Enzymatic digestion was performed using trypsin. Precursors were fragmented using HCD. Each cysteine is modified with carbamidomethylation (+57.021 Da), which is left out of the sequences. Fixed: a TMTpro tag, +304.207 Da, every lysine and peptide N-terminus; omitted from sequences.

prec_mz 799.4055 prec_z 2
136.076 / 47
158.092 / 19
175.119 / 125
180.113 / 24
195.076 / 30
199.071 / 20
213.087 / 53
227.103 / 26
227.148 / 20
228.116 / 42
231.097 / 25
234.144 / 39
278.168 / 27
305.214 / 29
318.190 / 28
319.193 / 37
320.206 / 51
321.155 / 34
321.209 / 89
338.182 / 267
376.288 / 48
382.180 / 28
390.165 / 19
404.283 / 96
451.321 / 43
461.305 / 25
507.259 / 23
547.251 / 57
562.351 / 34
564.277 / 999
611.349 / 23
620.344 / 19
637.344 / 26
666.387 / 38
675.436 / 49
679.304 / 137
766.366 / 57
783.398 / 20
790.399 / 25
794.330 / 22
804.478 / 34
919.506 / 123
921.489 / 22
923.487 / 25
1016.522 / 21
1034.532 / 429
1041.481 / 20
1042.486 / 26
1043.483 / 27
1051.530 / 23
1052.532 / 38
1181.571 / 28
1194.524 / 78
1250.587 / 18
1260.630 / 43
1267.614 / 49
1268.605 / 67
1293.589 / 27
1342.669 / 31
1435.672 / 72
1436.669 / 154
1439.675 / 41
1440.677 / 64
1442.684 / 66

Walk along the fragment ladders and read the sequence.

Charge 2+ and m/z 799.4055 put the neutral mass of the precursor at 1596.796 Da.

Reading from the C-terminal end, the y series starts at water plus a proton (19.018):
y1 175.119: +156.101 = R
y2 338.182: +163.063 = Y
y4 564.277: +226.095 = possibly E + P
y5 679.304: +115.027 = D
y6 794.330: +115.026 = D
y(n) 1194.524: +400.194 = an unresolved gap
From the final y ion to the whole peptide (MH+): 403.28 = V with the terminal +304.21

The b-ion series, read from the N-terminus, with a start of 1.007 (one proton):
b1 404.283: +403.276 = V with the terminal +304.21
b2 461.305: +57.022 = G
b3 562.351: +101.046 = T
b4 675.436: +113.085 = L/I
b5 804.478: +129.042 = E
b6 919.506: +115.028 = D
b7 1034.532: +115.026 = D
b9 1260.630: +226.098 = possibly E + P
Beyond the last b ion, up to the whole peptide (MH+, less water): 319.16 = possibly R + Y

Putting the steps together: VGTLEDD[226.098]YR. This is not a full sequence. Mass does not tell L from I, so L stands for either.

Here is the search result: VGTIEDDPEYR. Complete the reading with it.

- PE: calculated 226.095, observed 226.098
The whole peptide comes to 1596.796 Da, against 1596.796 measured.

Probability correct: 99%
Matched peaks:
136.076 → immonium Y
158.092 → y1-17
175.119 → y1
213.087 → internal DP
227.103 → internal PE
305.214 → whole tag
321.155 → y2-17
338.182 → y2
376.288 → a1
390.165 → internal PEY
404.283 → b1
461.305 → b2
547.251 → y4-17
562.351 → b3
564.277 → y4
675.436 → b4
679.304 → y5
790.399 → prec-18^2
794.330 → y6
804.478 → b5
919.506 → b6
1016.522 → b7-18
1034.532 → b7
1194.524 → y10
1260.630 → b9